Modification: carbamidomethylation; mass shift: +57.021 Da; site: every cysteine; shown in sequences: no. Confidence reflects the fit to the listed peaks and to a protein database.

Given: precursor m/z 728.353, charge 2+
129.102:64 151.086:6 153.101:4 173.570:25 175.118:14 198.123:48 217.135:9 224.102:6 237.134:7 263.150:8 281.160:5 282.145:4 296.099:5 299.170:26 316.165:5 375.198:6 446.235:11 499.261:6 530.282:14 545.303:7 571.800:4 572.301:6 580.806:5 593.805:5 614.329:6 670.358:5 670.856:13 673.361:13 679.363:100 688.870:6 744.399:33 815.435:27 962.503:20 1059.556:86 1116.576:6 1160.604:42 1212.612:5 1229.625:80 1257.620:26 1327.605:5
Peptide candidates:
- KS[Phospho]TPFAAQVAAER 60%
- KST[Phospho]PFAAQVAAER 40%
The doubt is over which residue is modified.
Observed mass: 1454.691 Da
Peak identities for the first candidate:
175.118 y1
198.123 b2-H3PO4
296.099 b2
299.170 b3-H3PO4
316.165 int. PFA
375.198 y3
446.235 y4
530.282 y10(2+)
545.303 y5
571.800 y11-H2O(2+)
572.301 y11-H2O(2+) M+1
580.806 y11(2+)
614.329 b6-H3PO4
673.361 y6
679.363 parent-H3PO4(2+)
744.399 y7
815.435 y8
962.503 y9
1059.556 y10
1160.604 y11
1229.625 y12-H3PO4
1327.605 y12

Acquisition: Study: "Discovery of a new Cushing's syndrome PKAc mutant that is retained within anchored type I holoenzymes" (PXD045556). The study's record names Escherichia coli and Homo sapiens. Conditions of this sample: material: purified recombinant PKA catalytic subunit; genotype: PKAc W196G; method: nano-LC C18, Orbitrap Fusion, HCD DDA.